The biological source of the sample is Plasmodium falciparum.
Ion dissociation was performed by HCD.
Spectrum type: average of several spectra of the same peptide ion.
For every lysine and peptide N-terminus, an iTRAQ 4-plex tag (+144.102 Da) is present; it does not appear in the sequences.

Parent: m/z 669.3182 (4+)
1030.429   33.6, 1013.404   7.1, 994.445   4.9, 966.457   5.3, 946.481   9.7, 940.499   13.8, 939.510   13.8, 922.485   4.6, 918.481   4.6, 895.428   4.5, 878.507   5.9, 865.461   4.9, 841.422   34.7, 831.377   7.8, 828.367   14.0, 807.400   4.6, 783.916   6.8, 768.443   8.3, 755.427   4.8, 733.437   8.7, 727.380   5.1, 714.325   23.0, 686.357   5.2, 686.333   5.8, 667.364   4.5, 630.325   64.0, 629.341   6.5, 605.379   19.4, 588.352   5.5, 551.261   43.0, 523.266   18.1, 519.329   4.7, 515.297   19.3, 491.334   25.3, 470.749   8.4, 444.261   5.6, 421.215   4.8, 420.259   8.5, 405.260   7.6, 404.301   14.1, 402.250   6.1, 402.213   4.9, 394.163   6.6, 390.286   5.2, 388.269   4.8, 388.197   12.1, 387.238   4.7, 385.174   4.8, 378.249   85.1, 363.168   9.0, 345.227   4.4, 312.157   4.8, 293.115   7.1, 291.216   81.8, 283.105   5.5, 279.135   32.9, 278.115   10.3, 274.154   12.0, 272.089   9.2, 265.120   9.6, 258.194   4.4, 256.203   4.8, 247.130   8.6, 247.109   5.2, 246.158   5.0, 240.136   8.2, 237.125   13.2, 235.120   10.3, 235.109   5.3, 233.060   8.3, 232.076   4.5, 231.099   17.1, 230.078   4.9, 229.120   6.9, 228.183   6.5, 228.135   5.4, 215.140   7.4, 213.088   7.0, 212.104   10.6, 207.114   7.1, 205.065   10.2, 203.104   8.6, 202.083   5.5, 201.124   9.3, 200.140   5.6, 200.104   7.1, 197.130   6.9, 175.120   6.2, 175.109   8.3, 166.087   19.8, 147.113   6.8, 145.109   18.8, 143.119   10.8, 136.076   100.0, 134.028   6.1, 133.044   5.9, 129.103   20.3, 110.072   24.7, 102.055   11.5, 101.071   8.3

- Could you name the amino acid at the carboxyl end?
  Lysine, i.e. K.

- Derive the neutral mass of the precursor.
  2673.244 Da = 4 × (m/z − 1.00728).

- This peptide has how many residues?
  It contains 20 residues.

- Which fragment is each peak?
  y1 +K at 291.216 | y2 +S at 378.249 | y3 +I at 491.334 | y4 +N at 605.379 | y5 +Y at 768.443 | y7 +GN at 939.510 | b1 +E at 274.154 | b2 +N at 388.197 | b3 +Y at 551.261 | b4 +Y at 714.325 | b5 +N at 828.367 | b7 +SD at 1030.429 | y4-NH3 at 588.352 | y6-NH3 at 865.461 | y7-NH3 at 922.485 | b7-NH3 at 1013.404 | a1 at 246.158 | a3 at 523.266 | a4 at 686.333 | internal IT-H2O at 197.130 | internal AQ at 200.104 | internal NI-CO at 200.140 | internal IS at 201.124 | internal NS at 202.083 | internal TE-CO at 203.104 | internal YA-CO at 207.114 | internal TE-H2O at 213.088 | internal IT at 215.140 | internal NI at 228.135 | internal DI at 229.120 | internal TE at 231.099 | internal YA at 235.109 | internal EY-CO at 265.120 | internal NY at 278.115 | internal EY at 293.115 | internal YAQ at 363.168 | internal TEY at 394.163 | imm(Q) at 101.071 | imm(E) at 102.055 | imm(Y) at 136.076 | intact tag at 145.109 | y7 M+1 at 940.499

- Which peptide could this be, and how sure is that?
  ENYYNSDITEYAQGNYNISK
Confidence: confident, 99%